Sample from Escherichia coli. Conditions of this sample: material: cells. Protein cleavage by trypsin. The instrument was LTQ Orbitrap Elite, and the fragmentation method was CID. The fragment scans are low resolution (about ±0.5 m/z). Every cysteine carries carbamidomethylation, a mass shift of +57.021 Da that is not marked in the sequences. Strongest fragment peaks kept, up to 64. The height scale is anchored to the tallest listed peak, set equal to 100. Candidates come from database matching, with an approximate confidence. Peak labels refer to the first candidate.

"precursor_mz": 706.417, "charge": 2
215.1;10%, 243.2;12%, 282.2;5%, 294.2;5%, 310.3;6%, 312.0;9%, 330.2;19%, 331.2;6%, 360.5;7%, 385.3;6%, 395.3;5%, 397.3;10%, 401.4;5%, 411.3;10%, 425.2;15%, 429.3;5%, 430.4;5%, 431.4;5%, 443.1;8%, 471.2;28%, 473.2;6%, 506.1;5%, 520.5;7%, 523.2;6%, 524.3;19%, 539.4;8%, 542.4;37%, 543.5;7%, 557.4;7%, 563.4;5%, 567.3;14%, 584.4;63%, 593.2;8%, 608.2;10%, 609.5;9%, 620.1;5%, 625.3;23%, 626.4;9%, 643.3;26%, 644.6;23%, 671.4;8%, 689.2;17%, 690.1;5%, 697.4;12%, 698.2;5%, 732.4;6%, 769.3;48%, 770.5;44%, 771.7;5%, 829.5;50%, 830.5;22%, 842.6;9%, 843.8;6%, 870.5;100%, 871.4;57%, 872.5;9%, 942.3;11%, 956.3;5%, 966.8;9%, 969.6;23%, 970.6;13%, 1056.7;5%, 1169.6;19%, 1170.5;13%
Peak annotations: y(7) (769.3), y(7)++ (385.3), y(8) +T (870.5), y(9) +V (969.6), y(11) +SL (1169.6), b(2) +IE (243.2), b(3) +S (330.2), b(4) +L (443.1), b(5) +V (542.4), b(6) +T (643.3), b(4)-H2O (425.2), b(5)-H2O (524.3), b(6)-H2O (625.3), a(2) (215.1), prec-H2O++ (697.4), b(5) 13C (543.5), b(6)-H2O 13C (626.4), y(8) 13C (871.4), y(9) 13C (970.6), y(11) 13C (1170.5)
Ranking:
  IESLVTPAELALR (prob. 90%)
PTMs: none; Molecular formula: C63H110N16O20; Calculated monoisotopic mass: 1410.8082 Da; Explained intensity: 49%; Backbone bonds with an ion: 5 of 12; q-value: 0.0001; Taxon: Escherichia coli; Precursor neutral mass: 1410.819 Da; Order not fixed by the main ion series: I1-E2, P7-R13